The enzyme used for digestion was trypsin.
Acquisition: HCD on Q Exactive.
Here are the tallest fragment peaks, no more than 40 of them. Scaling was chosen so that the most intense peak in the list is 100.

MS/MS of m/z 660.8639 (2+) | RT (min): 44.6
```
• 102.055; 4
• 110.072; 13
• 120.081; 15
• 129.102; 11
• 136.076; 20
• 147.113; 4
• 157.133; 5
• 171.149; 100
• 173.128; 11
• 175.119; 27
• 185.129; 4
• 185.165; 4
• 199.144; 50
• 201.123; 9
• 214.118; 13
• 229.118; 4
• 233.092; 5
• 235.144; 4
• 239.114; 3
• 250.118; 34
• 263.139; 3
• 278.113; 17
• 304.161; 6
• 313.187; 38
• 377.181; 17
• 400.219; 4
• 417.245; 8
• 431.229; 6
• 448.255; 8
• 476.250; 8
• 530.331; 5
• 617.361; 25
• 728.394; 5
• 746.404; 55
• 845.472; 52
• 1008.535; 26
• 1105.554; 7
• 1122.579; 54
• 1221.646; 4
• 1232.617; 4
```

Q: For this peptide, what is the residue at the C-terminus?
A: Arginine, symbol R.

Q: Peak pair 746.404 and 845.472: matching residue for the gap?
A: Here the gap is 99.068, a match for valine (V) with its residue mass of 99.068.

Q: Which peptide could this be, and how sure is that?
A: VVNYVESILQ(deam)R, probability 99%

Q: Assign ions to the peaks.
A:
m/z 102.06: immonium E
m/z 136.08: immonium Y
m/z 171.15: a2
m/z 173.13: internal-SI-CO
m/z 175.12: y1
m/z 199.14: b2
m/z 201.12: internal-SI
m/z 214.12: internal-VN
m/z 229.12: internal-VE
m/z 235.14: internal-YV-CO
m/z 250.12: internal-NY-CO
m/z 263.14: internal-YV
m/z 278.11: internal-NY
m/z 304.16: y2
m/z 313.19: b3
m/z 377.18: internal-VNY
m/z 400.22: y3-NH3
m/z 417.25: y3
m/z 448.26: a4
m/z 476.25: b4
m/z 530.33: y4
m/z 617.36: y5
m/z 728.39: y6-H2O
m/z 746.40: y6
m/z 845.47: y7
m/z 1008.54: y8
m/z 1105.55: y9-NH3
m/z 1122.58: y9
m/z 1221.65: y10